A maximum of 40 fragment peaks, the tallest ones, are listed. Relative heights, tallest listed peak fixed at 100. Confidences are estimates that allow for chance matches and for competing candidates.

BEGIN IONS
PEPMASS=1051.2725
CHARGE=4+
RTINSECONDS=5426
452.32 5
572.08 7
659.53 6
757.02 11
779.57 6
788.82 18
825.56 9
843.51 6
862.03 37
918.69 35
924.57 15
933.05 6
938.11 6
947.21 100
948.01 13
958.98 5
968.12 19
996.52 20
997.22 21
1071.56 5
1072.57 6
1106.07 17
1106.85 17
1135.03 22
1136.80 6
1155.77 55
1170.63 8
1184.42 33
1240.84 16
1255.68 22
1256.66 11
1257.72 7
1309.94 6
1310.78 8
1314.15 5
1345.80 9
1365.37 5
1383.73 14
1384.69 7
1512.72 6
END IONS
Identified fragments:
m/z 659.53: y3
m/z 843.51: y5
m/z 788.82: y11²⁺
m/z 862.03: y12²⁺
m/z 918.69: y13²⁺
m/z 947.21: y14²⁺
m/z 996.52: y15²⁺
m/z 1135.03: y17²⁺
m/z 1345.80: y21²⁺
m/z 452.32: b1
m/z 924.57: b6
m/z 1071.56: b7
m/z 1255.68: b9
m/z 1383.73: b10
m/z 1512.72: b11
m/z 968.12: b15²⁺
m/z 1106.07: b17²⁺
m/z 1155.77: b18²⁺
m/z 1184.42: b19²⁺
m/z 1240.84: b20²⁺
m/z 1314.15: b21²⁺
m/z 757.02: y17³⁺ or b11²⁺
m/z 825.56: b5 or y5-H2O
m/z 1256.66: b9 13C
m/z 1384.69: b10 13C
First choice: [iTRAQ8plex]-FQSSAVM[Oxidation]ALQEAC[Trioxidation]EAYLVGLFEDTNLC[Carbamidomethyl]AIHAK[iTRAQ8plex] (highly likely, 85%)
Modifications: an iTRAQ 8-plex tag on the N-terminus, oxidation on M7, trioxidation on C13, carbamidomethylation on C27 and an iTRAQ 8-plex tag on K32
Formula: C169[13C]14H289N45[15N]2O59S3
Intensity explained: 80%
Stretches of unproven order: Q2-V6, A8-L9, A12-A15, Y16-L17, E22-C27, A28-I29, H30-K32

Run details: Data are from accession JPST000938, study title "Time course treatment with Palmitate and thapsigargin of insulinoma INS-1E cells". The specimen is from Rattus rattus. Conditions of this sample: material: INS-1E insulinoma cells; strain: INS-1E. Protease used: trypsin. The fragmentation method was CID, and the measurements were made on LTQ Orbitrap Velos. MS2 resolution: low (0.5 m/z tolerance).